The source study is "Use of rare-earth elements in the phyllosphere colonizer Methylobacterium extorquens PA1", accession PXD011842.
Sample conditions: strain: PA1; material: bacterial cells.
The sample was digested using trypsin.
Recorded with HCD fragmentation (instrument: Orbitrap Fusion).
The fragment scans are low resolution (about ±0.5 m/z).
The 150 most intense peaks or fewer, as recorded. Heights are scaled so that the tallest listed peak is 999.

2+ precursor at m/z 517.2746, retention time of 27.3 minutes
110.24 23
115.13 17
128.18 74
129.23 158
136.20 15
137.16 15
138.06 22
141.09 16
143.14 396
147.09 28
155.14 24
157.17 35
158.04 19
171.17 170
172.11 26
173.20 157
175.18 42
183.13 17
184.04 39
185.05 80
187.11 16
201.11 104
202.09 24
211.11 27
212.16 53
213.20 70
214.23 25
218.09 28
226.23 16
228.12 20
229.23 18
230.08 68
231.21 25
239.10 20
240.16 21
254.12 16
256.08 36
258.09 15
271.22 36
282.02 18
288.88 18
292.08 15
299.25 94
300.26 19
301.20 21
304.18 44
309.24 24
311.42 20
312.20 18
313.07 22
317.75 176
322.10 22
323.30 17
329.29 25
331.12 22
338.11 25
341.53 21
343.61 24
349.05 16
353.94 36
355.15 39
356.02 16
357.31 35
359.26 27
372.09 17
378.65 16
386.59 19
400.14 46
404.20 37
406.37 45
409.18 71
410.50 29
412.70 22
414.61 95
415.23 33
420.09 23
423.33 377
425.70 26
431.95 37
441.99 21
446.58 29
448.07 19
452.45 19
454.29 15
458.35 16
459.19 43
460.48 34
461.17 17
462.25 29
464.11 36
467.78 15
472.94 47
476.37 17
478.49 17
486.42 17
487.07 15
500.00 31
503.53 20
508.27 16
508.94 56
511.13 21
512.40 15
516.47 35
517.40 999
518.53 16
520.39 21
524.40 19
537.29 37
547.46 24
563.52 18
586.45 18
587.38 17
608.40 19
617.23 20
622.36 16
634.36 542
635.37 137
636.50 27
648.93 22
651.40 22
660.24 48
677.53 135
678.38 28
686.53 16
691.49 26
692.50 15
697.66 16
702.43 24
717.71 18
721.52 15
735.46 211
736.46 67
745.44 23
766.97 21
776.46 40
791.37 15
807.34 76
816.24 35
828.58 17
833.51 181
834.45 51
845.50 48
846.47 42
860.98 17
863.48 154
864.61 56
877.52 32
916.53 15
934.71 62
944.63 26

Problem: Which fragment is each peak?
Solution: 175.18 [y1+ +R], 409.18 [y3+ +SF], 537.29 [y4+ +Q], 634.36 [y5+ +P], 317.75 [y5++], 735.46 [y6+ +T], 863.48 [y7+ +Q], 171.17 [b2+ +AV], 299.25 [b3+ +Q], 400.14 [b4+ +T], 304.18 [y2-H2O+], 845.50 [y7-H2O+], 423.33 [y7-H2O++], 472.94 [y8-H2O++], 143.14 [a2+], 271.22 [a3+], 635.37 [y5+ M+1], 736.46 [y6+ M+1], 864.61 [y7+ M+1]

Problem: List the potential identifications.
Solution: AVQTPQSFR, 99%

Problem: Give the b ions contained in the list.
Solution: b2, b3 and b4.

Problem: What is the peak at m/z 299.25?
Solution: m/z 299.25 is b3+: the first 3 residues (AVQ), charge 1+.